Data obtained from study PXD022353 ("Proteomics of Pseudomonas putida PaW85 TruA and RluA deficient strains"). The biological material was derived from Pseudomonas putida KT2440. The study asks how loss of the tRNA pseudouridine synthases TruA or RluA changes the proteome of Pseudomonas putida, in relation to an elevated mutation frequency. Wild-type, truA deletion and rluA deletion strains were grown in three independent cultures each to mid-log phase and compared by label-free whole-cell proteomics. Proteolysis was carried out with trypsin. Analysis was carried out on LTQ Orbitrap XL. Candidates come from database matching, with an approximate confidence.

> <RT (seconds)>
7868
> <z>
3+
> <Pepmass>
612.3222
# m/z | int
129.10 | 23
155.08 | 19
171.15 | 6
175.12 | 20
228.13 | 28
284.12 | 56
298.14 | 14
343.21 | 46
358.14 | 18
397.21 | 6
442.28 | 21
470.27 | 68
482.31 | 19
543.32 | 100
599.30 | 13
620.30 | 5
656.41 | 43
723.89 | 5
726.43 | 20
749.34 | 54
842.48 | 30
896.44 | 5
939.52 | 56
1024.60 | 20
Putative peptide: VQLEEPAEPGEITVPAR - 0.99
Molecular formula: C80H131N21O28 | Monoisotopic mass: 1833.9472 Da | Precursor mass error: -1.3 ppm | Bonds covered: 10 of 16 | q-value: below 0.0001 | Measured neutral mass: 1833.945 Da | Order taken from the database: V1-Q2, L3-E4, P6-E8, G10-E11, P15-A16
Peak assignments: int PG = 155.08, y1 = 175.12, b2 = 228.13, int EPG = 284.12, int EPA = 298.14, y3 = 343.21, int PGEI = 397.21, y4 = 442.28, b4 = 470.27, y5 = 543.32, b5 = 599.30, y6 = 656.41, y8 = 842.48, b8 = 896.44, y9 = 939.52